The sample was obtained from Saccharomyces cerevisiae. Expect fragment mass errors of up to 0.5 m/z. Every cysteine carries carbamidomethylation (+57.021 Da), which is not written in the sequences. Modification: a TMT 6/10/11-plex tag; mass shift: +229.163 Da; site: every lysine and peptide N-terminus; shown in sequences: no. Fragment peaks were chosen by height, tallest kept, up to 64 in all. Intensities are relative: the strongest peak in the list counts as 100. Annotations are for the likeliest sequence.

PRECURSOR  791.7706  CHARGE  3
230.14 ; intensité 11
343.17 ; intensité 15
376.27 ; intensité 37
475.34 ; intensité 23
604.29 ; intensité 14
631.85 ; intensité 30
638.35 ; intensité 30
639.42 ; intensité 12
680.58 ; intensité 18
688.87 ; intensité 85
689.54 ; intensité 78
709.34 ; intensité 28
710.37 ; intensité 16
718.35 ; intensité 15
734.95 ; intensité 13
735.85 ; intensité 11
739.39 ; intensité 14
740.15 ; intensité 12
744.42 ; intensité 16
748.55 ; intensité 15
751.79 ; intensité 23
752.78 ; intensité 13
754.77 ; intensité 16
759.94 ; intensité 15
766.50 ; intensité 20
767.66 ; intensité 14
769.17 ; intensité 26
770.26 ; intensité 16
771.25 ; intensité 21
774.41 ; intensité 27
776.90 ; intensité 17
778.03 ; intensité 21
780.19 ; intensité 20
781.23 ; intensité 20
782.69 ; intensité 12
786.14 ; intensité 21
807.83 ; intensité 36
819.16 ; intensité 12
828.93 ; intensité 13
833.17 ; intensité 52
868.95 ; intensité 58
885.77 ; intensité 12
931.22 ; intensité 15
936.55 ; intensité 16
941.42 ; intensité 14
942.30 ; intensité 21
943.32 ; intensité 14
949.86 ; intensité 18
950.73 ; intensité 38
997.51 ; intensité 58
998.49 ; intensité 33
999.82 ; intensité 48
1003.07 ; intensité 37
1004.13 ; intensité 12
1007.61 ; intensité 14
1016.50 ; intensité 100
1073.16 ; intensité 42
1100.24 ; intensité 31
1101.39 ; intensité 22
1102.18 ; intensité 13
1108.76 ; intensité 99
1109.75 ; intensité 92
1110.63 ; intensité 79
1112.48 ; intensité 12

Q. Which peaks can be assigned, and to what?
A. 376.27 y1 +K, 475.34 y2 +V, 638.35 y3 +Y, 709.34 y4 +A, 997.51 y6 +CQ, 1112.48 y7 +D, 828.93 y9++ +WK, 885.77 y10++ +N, 1016.50 y12++ +FN, 343.17 b1 +I, 604.29 b3 +FN, 718.35 b4 +N, 631.85 b6++ +WK, 688.87 b7++ +D, 769.17 b8++ +C, 833.17 b9++ +Q, 868.95 b10++ +A, 999.82 b12++ +YV, 759.94 b8-H2O++, 639.42 y3 13C, 710.37 y4 13C, 998.49 y6 13C

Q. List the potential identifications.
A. IFNNWKDCQAYVK (almost certain, 99%)

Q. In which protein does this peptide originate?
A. Ribonuclease H (RNH1, Q04740), residues 122 to 134.

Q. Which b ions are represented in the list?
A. b1, b3, b4, b6, b7, b8, b9, b10 and b12.

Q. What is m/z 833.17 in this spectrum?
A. Ion b9++ is the peak at m/z 833.17: the first 9 residues (IFNNWKDCQ), charge 2+.

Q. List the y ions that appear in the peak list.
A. y1, y2, y3, y4, y6, y7, y9, y10 and y12.